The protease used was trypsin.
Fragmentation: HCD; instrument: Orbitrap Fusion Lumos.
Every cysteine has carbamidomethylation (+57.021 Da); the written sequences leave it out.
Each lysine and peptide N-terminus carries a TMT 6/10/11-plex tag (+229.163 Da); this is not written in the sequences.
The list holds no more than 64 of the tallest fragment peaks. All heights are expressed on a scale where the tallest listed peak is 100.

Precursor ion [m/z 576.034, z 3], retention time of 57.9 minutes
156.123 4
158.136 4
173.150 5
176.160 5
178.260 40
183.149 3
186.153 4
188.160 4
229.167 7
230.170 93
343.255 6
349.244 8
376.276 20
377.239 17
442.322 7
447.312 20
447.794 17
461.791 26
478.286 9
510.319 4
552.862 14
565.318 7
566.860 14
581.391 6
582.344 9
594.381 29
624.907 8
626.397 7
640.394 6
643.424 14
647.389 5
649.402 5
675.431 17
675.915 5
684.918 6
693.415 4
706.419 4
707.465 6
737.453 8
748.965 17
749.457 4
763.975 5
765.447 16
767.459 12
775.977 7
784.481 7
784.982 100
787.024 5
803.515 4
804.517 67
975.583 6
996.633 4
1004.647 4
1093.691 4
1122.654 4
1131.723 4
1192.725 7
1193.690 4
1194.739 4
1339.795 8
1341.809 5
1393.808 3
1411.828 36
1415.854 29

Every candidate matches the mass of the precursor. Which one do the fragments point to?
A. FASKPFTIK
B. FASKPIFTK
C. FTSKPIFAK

Which one? C, FTSKPIFAK. For the b and y ions, the match counts are 4 for A, 4 for B and 16 for C.

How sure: firm
Peak annotations:
m/z 230.170: tag ion
m/z 349.244: a1
m/z 376.276: y1
m/z 377.239: b1
m/z 447.312: y2
m/z 461.791: b4++
m/z 478.286: b2
m/z 510.319: b5++
m/z 565.318: b3
m/z 566.860: b6++
m/z 581.391: y6++
m/z 594.381: y3
m/z 624.907: y7++
m/z 640.394: b7++
m/z 675.431: y8++
m/z 675.915: b8++
m/z 707.465: y4
m/z 804.517: y5